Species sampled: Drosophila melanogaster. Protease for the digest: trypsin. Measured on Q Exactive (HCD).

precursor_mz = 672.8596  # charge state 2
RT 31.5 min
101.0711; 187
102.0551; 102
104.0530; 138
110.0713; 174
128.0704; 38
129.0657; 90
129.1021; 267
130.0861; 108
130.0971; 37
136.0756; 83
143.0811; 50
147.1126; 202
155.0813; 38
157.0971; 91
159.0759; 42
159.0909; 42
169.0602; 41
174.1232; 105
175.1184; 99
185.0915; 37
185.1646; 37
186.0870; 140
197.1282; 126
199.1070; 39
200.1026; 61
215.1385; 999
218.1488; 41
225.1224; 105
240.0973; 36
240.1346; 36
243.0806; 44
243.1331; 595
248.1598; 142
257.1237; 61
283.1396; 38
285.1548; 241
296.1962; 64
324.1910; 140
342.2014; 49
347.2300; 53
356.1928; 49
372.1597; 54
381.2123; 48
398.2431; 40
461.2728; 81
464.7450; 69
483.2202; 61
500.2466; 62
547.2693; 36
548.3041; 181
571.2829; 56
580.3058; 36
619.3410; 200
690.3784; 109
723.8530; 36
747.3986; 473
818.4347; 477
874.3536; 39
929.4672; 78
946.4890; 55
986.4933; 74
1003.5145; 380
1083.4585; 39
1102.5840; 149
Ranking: {"EIVGQAGAASNVTK": 0.99}
PTMs: none
Calculated mass: 1343.7045 Da
Precursor mass error: +0.1 ppm
Share of listed intensity explained: 78%
Backbone bonds with an ion: 12 of 13
Observed mass: 1343.705 Da
Identified fragments: 101.07: immonium Q, 102.06: a1, 129.07: int AG, 129.10: y1-H2O, 130.09: y1-NH3, 143.08: int AA, 147.11: y1, 157.10: int VG, 159.08: int AS, 186.09: int GQ, 200.10: int QA, 215.14: a2, 225.12: b2-H2O, 243.13: b2, 248.16: y2, 257.12: int GQA, 285.15: int VGQ, 324.19: b3-H2O, 342.20: b3, 347.23: y3, 356.19: int VGQA, 381.21: b4-H2O, 461.27: y4, 464.75: y10-H2O 2+, 548.30: y5, 580.31: b6-H2O, 619.34: y6, 690.38: y7, 747.40: y8, 818.43: y9, 929.47: y10-NH3, 946.49: y10, 986.49: y11-NH3, 1003.51: y11, 1102.58: y12